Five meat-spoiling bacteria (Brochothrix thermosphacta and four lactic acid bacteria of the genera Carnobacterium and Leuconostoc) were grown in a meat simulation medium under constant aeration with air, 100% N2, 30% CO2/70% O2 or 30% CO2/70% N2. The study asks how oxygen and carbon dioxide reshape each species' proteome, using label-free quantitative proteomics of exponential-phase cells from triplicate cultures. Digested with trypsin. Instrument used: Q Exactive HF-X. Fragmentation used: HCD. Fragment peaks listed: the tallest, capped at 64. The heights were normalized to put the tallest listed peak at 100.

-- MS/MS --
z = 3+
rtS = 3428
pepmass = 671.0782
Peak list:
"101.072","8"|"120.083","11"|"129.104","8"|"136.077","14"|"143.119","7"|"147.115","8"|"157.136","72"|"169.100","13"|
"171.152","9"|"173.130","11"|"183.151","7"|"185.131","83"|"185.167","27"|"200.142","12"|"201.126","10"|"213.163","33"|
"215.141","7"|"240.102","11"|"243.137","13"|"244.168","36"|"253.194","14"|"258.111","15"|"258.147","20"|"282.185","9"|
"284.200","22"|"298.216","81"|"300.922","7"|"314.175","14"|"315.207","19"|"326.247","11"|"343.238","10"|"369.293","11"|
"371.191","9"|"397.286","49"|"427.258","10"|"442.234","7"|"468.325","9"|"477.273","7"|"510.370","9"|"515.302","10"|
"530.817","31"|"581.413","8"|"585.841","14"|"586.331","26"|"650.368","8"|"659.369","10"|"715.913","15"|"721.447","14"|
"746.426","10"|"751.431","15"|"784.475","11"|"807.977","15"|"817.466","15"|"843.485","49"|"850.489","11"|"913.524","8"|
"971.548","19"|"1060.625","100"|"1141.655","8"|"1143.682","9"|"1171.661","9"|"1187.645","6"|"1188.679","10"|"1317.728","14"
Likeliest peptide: AIIVLAIEQPIEGHVIAPK
Confidence: very strong, 99%
Other possibilities: n/a
Modifications: none; Elemental formula: C94H159N23O25; Calculated mass: 2010.1877 Da; Explained intensity: 74%; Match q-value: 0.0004; Measured neutral mass: 2010.213 Da; Cleavage: one end was not made by the enzyme; Residues whose order the peaks leave open: A1-I2, P10-I11, G13-I16
Fragment matches: 101.072 = Q immonium; 129.104 = y1-H2O; 147.115 = y1; 157.136 = a2; 169.100 = int. AP; 185.131 = b2; 185.167 = int. IV-CO; 213.163 = int. IV; 215.141 = int. IE-CO; 240.102 = int. EQ-H2O; 243.137 = int. IE; 244.168 = y2; 258.111 = int. EQ; 282.185 = int. IAP; 284.200 = int. VLA; 298.216 = b3; 314.175 = int. AIE; 315.207 = y3; 326.247 = int. IIV; 369.293 = a4; 397.286 = b4; 427.258 = int. LAIE; 442.234 = int. AIEQ; 510.370 = b5; 530.817 = y10^2; 581.413 = b6; 585.841 = y11-H2O^2; 586.331 = y11-NH3^2; 650.368 = y12-H2O^2; 659.369 = y12^2; 715.913 = y13^2; 721.447 = y7; 751.431 = y14^2; 807.977 = y15^2; 850.489 = y8; 1060.625 = y10; 1171.661 = y11-NH3; 1188.679 = y11; 1317.728 = y12